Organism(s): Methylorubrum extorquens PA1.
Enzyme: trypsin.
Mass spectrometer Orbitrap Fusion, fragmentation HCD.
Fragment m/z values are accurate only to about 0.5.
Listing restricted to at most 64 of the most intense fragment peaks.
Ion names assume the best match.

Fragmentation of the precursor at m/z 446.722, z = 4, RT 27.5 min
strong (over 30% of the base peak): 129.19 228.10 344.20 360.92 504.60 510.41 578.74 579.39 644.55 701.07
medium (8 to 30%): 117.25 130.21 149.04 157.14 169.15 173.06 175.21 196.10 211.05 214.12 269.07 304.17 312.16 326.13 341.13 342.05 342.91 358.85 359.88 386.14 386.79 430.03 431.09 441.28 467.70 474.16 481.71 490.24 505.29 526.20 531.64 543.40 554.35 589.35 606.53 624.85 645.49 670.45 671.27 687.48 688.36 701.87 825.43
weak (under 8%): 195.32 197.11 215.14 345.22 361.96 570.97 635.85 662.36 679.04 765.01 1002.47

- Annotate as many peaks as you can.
  175.21 y(1) | 474.16 y(4) | 687.48 y(6) | 344.20 y(6)²⁺ | 481.71 y(8)²⁺ | 510.41 y(9)²⁺ | 578.74 y(10)²⁺ | 644.55 y(11)²⁺ | 430.03 y(11)³⁺ | 701.07 y(12)²⁺ | 467.70 y(12)³⁺ | 765.01 y(13)²⁺ | 543.40 y(14)³⁺ | 157.14 b(2) | 670.45 y(6)-NH3 | 1002.47 y(9)-NH3 | 129.19 a(2) | 228.10 a(3)

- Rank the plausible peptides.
  GVVQIMHGC(cam)DGRPTTR (prob. 0.99)